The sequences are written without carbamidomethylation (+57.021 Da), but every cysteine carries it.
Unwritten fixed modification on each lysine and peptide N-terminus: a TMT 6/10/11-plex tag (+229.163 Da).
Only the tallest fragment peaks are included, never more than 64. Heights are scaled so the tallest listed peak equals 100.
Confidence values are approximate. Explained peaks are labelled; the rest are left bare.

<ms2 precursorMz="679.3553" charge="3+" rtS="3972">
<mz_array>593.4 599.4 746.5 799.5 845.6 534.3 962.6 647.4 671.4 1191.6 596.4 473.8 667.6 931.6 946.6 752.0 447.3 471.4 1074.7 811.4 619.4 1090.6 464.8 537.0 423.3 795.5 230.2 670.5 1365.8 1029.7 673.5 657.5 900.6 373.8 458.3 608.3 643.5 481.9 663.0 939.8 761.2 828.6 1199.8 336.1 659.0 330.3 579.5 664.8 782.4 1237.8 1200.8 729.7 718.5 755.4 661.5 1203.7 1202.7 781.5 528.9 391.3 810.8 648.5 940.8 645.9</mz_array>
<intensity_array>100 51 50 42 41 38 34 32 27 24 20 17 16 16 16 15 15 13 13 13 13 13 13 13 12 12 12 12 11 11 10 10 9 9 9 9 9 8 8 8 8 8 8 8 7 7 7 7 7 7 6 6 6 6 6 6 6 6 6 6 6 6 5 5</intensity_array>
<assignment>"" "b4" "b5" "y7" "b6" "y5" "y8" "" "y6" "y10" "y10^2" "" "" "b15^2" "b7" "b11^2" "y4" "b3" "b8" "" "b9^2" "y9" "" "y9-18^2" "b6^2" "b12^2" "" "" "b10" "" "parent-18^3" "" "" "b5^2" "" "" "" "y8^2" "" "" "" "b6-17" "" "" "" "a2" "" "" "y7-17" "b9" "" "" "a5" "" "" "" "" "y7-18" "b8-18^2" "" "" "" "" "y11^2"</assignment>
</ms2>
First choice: GAIQFVTQYQHSSGQR [0.99]
Modifications: only the fixed ones; Elemental formula: C86[13C]4H139N26[15N]O27; Monoisotopic mass: 2035.0438 Da; Precursor mass error: +0.1 ppm; Matched intensity: 59%; Cleavages seen: 11 of 15; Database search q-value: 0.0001; Taxon: Homo sapiens; Precursor neutral mass: 2035.044 Da; Order not fixed by the main ion series: G1-I3, S13-Q15

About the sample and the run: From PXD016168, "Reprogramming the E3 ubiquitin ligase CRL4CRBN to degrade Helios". The sample originates from Homo sapiens. Protease used: trypsin. Fragment spectra were generated by CID and measured on Orbitrap Fusion Lumos. Expect fragment mass errors of up to 0.5 m/z.